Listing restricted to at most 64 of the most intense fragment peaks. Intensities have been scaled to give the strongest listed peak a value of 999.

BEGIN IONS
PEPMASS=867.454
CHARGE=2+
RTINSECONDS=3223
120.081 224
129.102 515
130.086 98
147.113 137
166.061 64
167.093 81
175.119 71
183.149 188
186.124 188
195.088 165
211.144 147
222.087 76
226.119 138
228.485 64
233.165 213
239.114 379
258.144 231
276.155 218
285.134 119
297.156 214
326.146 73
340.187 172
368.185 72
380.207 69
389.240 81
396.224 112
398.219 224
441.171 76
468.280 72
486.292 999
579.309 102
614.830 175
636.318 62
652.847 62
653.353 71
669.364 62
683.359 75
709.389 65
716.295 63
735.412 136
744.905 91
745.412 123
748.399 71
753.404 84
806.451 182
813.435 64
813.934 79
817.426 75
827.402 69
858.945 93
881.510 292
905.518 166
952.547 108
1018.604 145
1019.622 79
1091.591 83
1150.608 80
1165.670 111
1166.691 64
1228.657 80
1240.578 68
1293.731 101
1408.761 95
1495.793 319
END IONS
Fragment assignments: {"y1": 175.119, "y6": 735.412, "y7": 806.451, "y8": 905.518, "y9": 1018.604, "y10": 1165.670, "y11": 1293.731, "y12": 1408.761, "y13": 1495.793, "y13++": 748.399, "b2": 239.114, "b3": 326.146, "b4": 441.171, "b6": 716.295, "p-NH3++": 858.945, "immonium F": 120.081}
Peptide call: THSDQFLVAFKEVGR
Probability: 0.99
Calculated monoisotopic mass: 1732.8897 Da; Protein match: ATP synthase F(1) complex subunit gamma, mitochondrial (ATP5F1C, P36542); Order taken from the database: T1-H2, F10-G14

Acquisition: Biological source: Homo sapiens. Recorded for this sample: strain: HEK-293T; material: nuclear extract; extract: mNeonGreen-Trap immunoprecipitation. Cleaved with trypsin. Mass spectrometer Orbitrap Exploris 480, fragmentation HCD.